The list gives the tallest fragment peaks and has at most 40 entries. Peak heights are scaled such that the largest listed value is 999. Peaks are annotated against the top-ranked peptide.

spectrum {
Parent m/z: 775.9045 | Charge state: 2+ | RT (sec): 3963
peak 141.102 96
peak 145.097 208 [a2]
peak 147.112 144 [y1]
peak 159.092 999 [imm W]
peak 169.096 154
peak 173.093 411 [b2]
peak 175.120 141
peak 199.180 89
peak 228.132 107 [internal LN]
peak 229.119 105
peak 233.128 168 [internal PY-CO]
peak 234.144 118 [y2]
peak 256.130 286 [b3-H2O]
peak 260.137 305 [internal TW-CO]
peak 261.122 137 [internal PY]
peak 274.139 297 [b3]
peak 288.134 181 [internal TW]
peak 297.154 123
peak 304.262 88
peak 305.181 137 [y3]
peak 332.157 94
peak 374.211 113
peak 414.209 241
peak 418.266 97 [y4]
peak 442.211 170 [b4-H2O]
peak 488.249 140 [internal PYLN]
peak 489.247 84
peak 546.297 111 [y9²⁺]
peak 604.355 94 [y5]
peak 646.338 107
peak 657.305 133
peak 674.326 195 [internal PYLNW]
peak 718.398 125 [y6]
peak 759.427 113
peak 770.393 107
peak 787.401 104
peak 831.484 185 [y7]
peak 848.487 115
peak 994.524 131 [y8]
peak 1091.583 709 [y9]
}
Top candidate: TATWPYLNWIASK (confident)
Modified residues: none
Calculated monoisotopic mass: 1549.7929 Da
Bonds covered: 11 of 12
Protein: Acrosin (ACR, P10323)
Protein positions: 276-288
Protein's organism: Homo sapiens
Measured neutral mass: 1549.794 Da
Cleavage: one end was not made by the enzyme
Order not shown by the fragments: T1-A2

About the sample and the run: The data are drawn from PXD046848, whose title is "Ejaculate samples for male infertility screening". Sample origin: Homo sapiens. The peptides result from digestion with trypsin. Note that the instrument was Q Exactive HF.